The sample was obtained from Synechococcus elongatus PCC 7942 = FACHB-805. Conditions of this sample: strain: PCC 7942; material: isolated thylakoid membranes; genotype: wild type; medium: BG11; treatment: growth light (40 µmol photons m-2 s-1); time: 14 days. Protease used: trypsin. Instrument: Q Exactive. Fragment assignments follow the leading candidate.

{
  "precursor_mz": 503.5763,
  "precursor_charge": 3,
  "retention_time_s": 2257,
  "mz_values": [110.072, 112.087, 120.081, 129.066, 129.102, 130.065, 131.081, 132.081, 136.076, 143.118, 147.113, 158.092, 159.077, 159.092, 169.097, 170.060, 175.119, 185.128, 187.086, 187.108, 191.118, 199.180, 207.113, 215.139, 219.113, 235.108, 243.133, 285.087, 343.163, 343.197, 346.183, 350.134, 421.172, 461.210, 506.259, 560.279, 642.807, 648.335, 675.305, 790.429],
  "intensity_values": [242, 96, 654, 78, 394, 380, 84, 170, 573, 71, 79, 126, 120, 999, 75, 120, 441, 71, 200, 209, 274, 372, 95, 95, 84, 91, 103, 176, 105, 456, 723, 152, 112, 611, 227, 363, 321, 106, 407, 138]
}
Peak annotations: 175.119 y1 +R, 346.183 y3 +GN, 461.210 y4 +D, 560.279 y5 +V, 675.305 y6 +D, 343.197 b3 +VKD, 648.335 b6 +AYA, 158.092 y1-NH3, 207.113 int AY-CO, 235.108 int AY, 350.134 int DAY, 421.172 int DAYA, 112.087 imm(R-NH3), 136.076 imm(Y), 159.092 imm(W)
Match: VKDAYAWDVDGNR, 98%
Mods: none
Elemental formula: C66H97N19O22
Precursor error: +1.0 ppm